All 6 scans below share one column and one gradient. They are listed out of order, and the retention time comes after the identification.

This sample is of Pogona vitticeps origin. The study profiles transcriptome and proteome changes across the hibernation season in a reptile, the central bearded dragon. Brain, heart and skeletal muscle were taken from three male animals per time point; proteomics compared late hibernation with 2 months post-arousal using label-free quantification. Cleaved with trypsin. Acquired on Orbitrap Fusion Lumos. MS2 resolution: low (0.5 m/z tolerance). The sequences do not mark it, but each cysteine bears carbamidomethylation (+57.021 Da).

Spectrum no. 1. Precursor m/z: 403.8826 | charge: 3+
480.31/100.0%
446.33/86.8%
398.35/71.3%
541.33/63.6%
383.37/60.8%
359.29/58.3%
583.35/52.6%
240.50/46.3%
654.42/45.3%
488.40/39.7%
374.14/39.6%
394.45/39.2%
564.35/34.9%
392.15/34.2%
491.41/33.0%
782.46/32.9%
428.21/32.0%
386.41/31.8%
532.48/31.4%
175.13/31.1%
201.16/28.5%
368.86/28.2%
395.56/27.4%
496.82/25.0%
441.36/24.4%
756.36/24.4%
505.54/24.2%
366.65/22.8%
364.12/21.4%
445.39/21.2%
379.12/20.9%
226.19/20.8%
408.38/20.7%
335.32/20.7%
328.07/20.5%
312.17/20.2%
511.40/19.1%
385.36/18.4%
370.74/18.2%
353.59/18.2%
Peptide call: KAEVQAHSPSR, 99%
Interpreted peaks:
175.13  y1
312.17  b3-NH3
328.07  y6++
359.29  y3
392.15  y7++
441.36  y8++
446.33  y4
496.82  y9-H2O++
541.33  y10++
583.35  y5
654.42  y6
782.46  y7
RT: 26.3 min

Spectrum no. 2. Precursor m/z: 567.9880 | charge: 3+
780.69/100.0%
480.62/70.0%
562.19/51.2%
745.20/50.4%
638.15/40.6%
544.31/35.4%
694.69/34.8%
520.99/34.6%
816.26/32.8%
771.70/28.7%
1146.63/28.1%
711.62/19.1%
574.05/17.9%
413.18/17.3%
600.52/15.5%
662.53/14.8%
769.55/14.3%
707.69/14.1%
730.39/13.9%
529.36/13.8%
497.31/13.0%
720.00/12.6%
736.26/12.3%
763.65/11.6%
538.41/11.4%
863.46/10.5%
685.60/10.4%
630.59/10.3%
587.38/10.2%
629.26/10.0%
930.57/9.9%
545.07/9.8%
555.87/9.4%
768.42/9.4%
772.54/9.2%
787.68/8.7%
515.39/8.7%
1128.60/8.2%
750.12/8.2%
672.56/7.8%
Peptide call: AAATLKSENSEIRLAK, 99%
Interpreted peaks:
497.31  y13+++
520.99  y14+++
544.31  y15+++
562.19  prec-H2O+++
574.05  y10++
600.52  y5
638.15  y11++
694.69  y12++
745.20  y13++
769.55  b15-H2O++
780.69  y14++
816.26  y15++ or y7
930.57  y8
1146.63  y10
RT: 39.3 min

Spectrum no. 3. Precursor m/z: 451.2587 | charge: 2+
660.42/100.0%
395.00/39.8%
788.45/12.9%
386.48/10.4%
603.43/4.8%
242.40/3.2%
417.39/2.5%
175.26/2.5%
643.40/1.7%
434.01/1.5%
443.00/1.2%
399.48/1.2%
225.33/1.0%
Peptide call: IKGGEIER, 98%
Interpreted peaks:
175.26  y1
225.33  b2-NH3
242.40  b2
395.00  y7++
417.39  y3
603.43  y5
643.40  y6-NH3
660.42  y6
788.45  y7
RT: 30.1 min

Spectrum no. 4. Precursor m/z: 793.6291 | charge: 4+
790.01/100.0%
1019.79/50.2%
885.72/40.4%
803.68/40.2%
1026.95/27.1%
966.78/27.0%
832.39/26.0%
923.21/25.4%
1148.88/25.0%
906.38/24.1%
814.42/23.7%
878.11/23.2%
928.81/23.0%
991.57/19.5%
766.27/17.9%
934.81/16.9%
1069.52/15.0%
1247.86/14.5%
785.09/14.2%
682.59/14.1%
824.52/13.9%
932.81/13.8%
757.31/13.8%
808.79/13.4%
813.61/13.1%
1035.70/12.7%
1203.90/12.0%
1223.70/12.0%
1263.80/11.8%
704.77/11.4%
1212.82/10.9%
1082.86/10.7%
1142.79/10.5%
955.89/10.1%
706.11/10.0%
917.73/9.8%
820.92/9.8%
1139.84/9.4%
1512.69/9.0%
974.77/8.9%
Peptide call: QFLECAQNQADLKLCEGFSEVLKQCR, 99%
Interpreted peaks:
704.77  y5
757.31  y12++
803.68  y6
808.79  y20+++
813.61  y13++
832.39  y21+++
885.72  y22+++
928.81  y23+++
932.81  y7
991.57  b8 or y16++
1019.79  y8
1223.70  y10
1247.86  y21++
1512.69  y12
RT: 59.7 min

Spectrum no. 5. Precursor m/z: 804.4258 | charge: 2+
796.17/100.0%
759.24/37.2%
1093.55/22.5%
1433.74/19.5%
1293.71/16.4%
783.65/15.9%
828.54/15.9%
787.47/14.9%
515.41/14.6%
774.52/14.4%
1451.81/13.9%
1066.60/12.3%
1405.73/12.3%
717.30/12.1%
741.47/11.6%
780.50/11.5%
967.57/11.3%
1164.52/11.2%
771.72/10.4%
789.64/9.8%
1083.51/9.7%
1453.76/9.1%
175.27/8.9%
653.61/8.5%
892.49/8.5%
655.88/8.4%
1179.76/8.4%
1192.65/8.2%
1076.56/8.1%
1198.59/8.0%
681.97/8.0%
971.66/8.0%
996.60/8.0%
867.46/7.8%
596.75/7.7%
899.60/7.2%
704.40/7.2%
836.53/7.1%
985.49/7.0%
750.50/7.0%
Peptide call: HCNLVRSPEVLGAR, 99%
Interpreted peaks:
175.27  y1
515.41  y5
596.75  b10++
653.61  b11++
655.88  y12++
681.97  b12++
741.47  y7
780.50  b6
828.54  y8
867.46  b7
967.57  y9-NH3
1066.60  y10-NH3
1076.56  b9-NH3
1093.55  b9
1179.76  y11-NH3
1192.65  b10
1293.71  y12-NH3
1433.74  b13
1453.76  y13-NH3
RT: 41.9 min

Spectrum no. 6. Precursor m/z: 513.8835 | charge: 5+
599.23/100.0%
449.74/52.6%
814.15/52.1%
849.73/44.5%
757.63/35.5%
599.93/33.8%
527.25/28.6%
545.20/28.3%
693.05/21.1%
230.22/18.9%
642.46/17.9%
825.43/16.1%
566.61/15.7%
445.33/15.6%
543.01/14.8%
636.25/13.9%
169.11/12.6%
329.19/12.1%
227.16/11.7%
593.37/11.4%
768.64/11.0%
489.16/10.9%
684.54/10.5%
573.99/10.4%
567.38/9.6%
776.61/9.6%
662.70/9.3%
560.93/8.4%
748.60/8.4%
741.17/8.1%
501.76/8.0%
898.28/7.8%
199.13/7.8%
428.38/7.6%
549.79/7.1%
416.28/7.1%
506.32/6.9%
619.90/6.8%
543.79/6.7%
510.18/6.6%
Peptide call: TQVSEPEPAIETHTSTRKTVLIK, 99%
Interpreted peaks:
230.22  b2
329.19  b3
416.28  b4
527.25  b5-H2O
545.20  b5
573.99  y10++
599.23  y16+++
693.05  y12++
748.60  y13-H2O++
757.63  y13++
814.15  y14++
849.73  y15++
898.28  y16++
RT: 41.6 min